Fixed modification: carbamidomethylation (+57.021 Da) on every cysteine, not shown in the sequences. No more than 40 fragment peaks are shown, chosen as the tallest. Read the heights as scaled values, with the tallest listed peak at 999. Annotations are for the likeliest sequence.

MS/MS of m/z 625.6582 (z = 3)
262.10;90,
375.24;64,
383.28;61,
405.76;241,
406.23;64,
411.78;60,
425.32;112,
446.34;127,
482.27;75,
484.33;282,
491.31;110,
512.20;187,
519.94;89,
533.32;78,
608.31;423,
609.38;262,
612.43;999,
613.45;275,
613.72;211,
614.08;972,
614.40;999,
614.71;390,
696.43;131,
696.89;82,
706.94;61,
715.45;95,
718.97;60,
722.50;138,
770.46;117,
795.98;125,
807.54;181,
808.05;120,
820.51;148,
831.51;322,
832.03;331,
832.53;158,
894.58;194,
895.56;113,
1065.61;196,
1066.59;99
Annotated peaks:
262.10,y2
375.24,y3
446.34,y4
609.38,y5
722.50,y6
894.58,y8
1065.61,y10
533.32,y10++
696.43,y13++
484.33,b4
612.43,b5
405.76,b7++
491.31,b9++
519.94,b10++
715.45,b13++
807.54,b15++
820.51,y7-NH3
425.32,b8-H2O++
482.27,b9-H2O++
613.45,b5 isotope
895.56,y8 isotope
1066.59,y10 isotope
Likeliest peptide: DRVIQPTGNGDLYALDK (high, 99%)
PTMs: none; Theoretical neutral mass: 1873.9534 Da; Error: -0.3 ppm; Cleavages seen: 10 of 16; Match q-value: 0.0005; Taxon: Acidithiobacillus caldus; Order not fixed by the main ion series: D1-I4, P6-T7, G8-N9, D16-K17

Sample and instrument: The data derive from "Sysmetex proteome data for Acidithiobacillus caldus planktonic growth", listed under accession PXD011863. The origin of the sample is Acidithiobacillus caldus. Sample details: material: planktonic cells. Proteins were proteolysed with trypsin. Instrument: LTQ Orbitrap Elite. The fragment scans are low resolution (about ±0.5 m/z).